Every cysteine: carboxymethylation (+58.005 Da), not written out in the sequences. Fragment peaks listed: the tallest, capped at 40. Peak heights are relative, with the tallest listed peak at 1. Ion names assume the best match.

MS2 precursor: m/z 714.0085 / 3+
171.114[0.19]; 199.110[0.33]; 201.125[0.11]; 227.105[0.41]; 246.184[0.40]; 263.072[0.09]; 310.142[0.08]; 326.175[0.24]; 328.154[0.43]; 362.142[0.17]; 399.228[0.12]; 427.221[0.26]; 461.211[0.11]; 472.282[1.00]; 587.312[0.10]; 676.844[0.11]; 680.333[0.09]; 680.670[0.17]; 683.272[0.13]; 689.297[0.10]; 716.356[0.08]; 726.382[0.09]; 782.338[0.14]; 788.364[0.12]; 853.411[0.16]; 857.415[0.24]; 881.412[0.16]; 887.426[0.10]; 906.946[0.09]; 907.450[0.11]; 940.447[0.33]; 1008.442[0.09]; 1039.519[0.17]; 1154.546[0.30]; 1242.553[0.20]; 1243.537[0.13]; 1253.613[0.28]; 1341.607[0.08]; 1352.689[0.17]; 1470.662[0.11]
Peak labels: y2 at 246.184, y4 at 472.282, y5 at 587.312, y6 at 716.356, y7 at 853.411, y8 at 940.447, y9 at 1039.519, y10 at 1154.546, y11 at 1253.613, y12 at 1352.689, y12(2+) at 676.844, y13(2+) at 726.382, y15(2+) at 857.415, y16(2+) at 906.946, y18(3+) at 680.333, b2 at 199.110, b3 at 328.154, b4 at 427.221, b6 at 689.297, b7 at 788.364, b8 at 887.426, b3-18 at 310.142, a2 at 171.114, a4 at 399.228, int(VT) at 201.125, int(PE) at 227.105, int(TC) at 263.072, int(PEV) at 326.175, int(VTC) at 362.142, int(VTCV) at 461.211, y18(3+) isotope at 680.670, y16(2+) isotope at 907.450
Putative IDs: {"TPEVTCVVVDVSHEDPEVK": "secure"}
Molecular formula: C91H146N22O35S; Intensity explained: 87%; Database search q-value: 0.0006; Measured neutral mass: 2139.004 Da

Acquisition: The proteins were cleaved with trypsin. Spectrometer: Orbitrap Fusion.